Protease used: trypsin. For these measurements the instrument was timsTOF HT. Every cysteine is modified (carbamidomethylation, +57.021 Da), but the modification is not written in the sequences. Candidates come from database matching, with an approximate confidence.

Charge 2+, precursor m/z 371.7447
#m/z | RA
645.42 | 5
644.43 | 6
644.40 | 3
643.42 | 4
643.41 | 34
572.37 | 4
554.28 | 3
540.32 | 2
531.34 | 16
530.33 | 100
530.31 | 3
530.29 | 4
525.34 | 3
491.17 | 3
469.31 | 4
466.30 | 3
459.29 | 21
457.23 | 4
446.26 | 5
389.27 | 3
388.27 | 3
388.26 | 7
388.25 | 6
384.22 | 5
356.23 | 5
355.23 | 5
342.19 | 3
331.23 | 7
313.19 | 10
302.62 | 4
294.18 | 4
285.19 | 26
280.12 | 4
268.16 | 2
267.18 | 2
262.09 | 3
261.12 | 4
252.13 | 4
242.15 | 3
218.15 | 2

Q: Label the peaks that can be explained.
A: y4 = 388.26, y5 = 459.29, y6 = 530.33, y7 = 643.41, b4 = 355.23, b6 = 525.34, internal IAAG = 313.19

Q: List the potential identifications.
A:
1) VIAAGIAK 0.99

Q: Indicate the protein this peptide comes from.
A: Serine hydroxymethyltransferase (glyA, A0ABY6HW69), residues 394 to 401.

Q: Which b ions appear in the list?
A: b4 and b6.